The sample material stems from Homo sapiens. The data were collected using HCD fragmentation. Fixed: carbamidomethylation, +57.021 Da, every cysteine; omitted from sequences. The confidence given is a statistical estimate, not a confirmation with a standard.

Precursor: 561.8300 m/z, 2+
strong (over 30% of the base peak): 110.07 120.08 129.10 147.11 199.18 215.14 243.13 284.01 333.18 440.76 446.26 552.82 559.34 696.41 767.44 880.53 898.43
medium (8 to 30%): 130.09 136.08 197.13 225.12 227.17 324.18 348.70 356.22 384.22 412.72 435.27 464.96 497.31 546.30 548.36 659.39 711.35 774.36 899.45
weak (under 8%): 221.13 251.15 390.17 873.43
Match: ELLAHLLGEK (99%)
Chemical formula: C51H87N13O15
Theoretical neutral mass: 1121.6445 Da
Share of listed intensity explained: 79%
Bond coverage: 8 of 9
Protein: Glutathione S-transferase kappa 1 (GSTK1, Q9Y2Q3)
Protein positions: 204-213
Neutral mass: 1121.645 Da
Stretches of unproven order: G8-E9
Matched peaks: immonium H at 110.07; y1-H2O at 129.10; y1-NH3 at 130.09; y1 at 147.11; internal LL-CO at 199.18; a2 at 215.14; b2-H2O at 225.12; internal LL at 227.17; b2 at 243.13; internal HL at 251.15; y3 at 333.18; y6++ at 348.70; b3 at 356.22; y7++ at 384.22; internal LLAH at 435.27; y8++ at 440.76; y4 at 446.26; y9++ at 497.31; b5-H2O at 546.30; prec-H2O++ at 552.82; y5 at 559.34; b6-H2O at 659.39; y6 at 696.41; y7 at 767.44; y8 at 880.53